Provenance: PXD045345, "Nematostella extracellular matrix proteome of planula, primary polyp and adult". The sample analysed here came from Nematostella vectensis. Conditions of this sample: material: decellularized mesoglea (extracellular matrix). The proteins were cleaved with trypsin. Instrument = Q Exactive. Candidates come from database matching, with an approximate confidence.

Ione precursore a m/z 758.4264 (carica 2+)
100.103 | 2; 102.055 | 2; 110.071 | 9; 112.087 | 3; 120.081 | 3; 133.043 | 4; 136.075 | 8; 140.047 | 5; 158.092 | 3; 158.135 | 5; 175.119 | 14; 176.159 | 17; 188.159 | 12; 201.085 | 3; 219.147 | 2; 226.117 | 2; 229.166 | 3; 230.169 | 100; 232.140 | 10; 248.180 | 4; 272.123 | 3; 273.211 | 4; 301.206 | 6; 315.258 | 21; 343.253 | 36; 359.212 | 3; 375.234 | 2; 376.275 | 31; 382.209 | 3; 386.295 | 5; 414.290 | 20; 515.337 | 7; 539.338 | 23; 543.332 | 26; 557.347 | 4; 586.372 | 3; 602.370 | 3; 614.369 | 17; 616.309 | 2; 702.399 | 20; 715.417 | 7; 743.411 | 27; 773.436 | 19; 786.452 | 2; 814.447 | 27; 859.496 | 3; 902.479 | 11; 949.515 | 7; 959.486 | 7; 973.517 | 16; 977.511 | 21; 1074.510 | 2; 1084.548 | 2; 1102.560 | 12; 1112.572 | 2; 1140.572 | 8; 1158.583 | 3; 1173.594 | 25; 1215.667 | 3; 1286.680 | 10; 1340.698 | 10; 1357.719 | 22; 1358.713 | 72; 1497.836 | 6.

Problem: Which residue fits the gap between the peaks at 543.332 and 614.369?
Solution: The peaks are 71.037 apart, matching alanine (A) with residue mass 71.037.

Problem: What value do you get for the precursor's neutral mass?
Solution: 1514.838 Da, the result of (m/z minus 1.00728) times 2.

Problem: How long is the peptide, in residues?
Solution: Its length is 9 residues.

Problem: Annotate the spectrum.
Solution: 102.055 (imm E) | 136.075 (imm Y) | 201.085 (internal AE) | 230.169 (tag ion) | 272.123 (internal AEA) | 315.258 (a1) | 343.253 (b1) | 376.275 (y1) | 386.295 (a2) | 414.290 (b2) | 515.337 (a3) | 539.338 (y2) | 543.332 (b3) | 586.372 (a4) | 614.369 (b4) | 702.399 (y3) | 715.417 (a5) | 743.411 (b5) | 773.436 (y4) | 786.452 (a6) | 814.447 (b6) | 902.479 (y5) | 949.515 (a7) | 973.517 (y6) | 977.511 (b7) | 1084.548 (y7-H2O) | 1102.560 (y7) | 1112.572 (a8) | 1140.572 (b8) | 1173.594 (y8)

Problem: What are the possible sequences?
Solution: [+229.1629]-LAEAEAYYK[+229.1629]
Estimated probability: 0.99

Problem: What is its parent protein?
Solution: Oxysterol-binding protein (NEMVEDRAFT_v1g213187, A7SJE8), residues 128 to 136.

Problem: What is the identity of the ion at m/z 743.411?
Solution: That's b5 at m/z 743.411, in other words the first 5 residues (LAEAE), charge 1+.

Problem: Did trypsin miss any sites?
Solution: No missed cleavages.